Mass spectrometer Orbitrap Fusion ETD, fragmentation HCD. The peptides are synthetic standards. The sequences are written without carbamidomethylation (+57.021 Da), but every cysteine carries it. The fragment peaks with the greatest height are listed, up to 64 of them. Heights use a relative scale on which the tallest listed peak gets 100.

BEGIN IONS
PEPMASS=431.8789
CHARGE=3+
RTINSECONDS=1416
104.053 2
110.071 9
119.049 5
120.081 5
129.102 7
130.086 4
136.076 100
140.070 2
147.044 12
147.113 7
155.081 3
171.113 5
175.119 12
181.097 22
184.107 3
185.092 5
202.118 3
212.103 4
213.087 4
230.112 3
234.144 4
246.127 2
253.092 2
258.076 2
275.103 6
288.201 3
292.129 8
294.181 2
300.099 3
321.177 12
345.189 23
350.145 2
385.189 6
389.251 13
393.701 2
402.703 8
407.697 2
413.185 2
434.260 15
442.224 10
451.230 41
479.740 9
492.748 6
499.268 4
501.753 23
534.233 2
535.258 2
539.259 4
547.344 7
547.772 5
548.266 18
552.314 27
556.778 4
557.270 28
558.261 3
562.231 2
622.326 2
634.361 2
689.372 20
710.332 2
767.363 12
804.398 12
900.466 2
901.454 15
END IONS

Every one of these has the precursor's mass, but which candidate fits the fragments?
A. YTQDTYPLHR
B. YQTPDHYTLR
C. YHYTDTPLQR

YQTPDHYTLR, labeled B. Counting the matched b and y ions gives 3 for A, 12 for B and 1 for C.

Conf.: high, 99%
Fragment assignments:
175.119  y1
288.201  y2
389.251  y3
552.314  y4
689.372  y5
345.189  y5++
804.398  y6
402.703  y6++
901.454  y7
451.230  y7++
501.753  y8++
292.129  b2
393.701  y6-H2O++
442.224  y7-H2O++
492.748  y8-H2O++
556.778  y9-H2O++
557.270  y9-NH3++
275.103  b2-NH3
185.092  internal-PD-CO
202.118  internal-QT-CO
212.103  internal-QT-H2O
213.087  internal-PD
230.112  internal-QT
253.092  internal-DH
350.145  internal-PDH
110.071  imm. H
136.076  imm. Y